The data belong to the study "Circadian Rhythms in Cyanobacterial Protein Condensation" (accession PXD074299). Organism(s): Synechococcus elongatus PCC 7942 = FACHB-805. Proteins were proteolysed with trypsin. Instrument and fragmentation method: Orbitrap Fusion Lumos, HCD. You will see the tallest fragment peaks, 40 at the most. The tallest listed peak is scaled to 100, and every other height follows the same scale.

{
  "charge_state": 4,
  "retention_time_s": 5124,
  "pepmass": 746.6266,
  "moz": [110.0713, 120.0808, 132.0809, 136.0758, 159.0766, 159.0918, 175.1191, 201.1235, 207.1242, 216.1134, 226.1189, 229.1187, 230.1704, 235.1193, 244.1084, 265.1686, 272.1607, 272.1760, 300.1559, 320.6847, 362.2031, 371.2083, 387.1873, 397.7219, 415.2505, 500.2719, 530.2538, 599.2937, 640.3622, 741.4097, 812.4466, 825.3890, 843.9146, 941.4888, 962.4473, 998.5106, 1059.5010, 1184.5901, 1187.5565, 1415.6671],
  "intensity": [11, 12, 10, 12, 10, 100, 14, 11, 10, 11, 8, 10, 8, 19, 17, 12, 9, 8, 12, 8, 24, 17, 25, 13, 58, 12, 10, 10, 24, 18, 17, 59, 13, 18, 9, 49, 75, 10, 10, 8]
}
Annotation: 110.0713 [immonium H], 120.0808 [immonium F], 136.0758 [immonium Y], 159.0766 [int. SA], 159.0918 [immonium W], 175.1191 [y1], 201.1235 [int. IS], 207.1242 [int. PH-CO], 216.1134 [int. GW-CO], 226.1189 [int. QP], 229.1187 [int. LD], 230.1704 [whole tag], 235.1193 [int. PH], 244.1084 [int. GW], 272.1607 [int. ISA], 300.1559 [int. ALD], 387.1873 [int. SALD], 415.2505 [b2], 530.2538 [y9(2+)], 599.2937 [y5], 640.3622 [b4], 741.4097 [b5], 812.4466 [b6], 825.3890 [y7], 843.9146 [y15(2+)], 941.4888 [b7], 962.4473 [y8], 998.5106 [b8], 1059.5010 [y9], 1184.5901 [b9], 1187.5565 [y10], 1415.6671 [y12]
Assignment: [+229.1629]-GQPQTAEGWISALDLQPHPEGGFYR 99%
Chemical formula: C132[13C]4H200N35[15N]O40
Theoretical neutral mass: 2982.4827 Da
Precursor mass error: -1.8 ppm
Intensity explained: 87%
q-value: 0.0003
Order not shown by the fragments: G1-Q2, P3-Q4, S11-L13, D14-L15, P19-E20, G21-Y24